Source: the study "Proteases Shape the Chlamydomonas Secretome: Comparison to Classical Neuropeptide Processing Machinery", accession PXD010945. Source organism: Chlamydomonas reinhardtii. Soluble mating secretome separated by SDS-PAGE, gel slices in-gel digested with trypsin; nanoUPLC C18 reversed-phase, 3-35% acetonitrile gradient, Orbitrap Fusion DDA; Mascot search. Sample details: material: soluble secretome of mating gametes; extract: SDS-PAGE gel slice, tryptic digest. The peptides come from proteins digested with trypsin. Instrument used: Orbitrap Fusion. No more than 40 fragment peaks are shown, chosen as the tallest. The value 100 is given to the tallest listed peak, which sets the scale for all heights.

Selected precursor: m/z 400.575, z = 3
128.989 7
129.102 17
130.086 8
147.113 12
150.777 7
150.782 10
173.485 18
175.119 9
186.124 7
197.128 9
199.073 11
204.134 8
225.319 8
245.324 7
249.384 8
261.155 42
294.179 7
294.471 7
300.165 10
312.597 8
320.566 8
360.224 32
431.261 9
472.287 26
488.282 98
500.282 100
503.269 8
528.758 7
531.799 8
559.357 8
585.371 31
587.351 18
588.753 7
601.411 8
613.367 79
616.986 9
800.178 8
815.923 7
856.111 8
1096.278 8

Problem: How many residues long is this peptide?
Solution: It has 12 residues.

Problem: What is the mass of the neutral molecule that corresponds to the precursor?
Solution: 1198.703 Da, found by subtracting 1.00728 from the m/z and multiplying the difference by 3.

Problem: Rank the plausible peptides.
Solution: RLTELVGAVGGK (confidence 99%)

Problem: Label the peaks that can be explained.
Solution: 129.102 y1-H2O | 130.086 y1-NH3 | 147.113 y1 | 186.124 b3 2+ | 204.134 y2 | 261.155 y3 | 294.179 y7 2+ | 360.224 y4 | 431.261 y5 | 472.287 a4 | 488.282 y6 | 500.282 b4 | 585.371 a5 | 587.351 y7 | 613.367 b5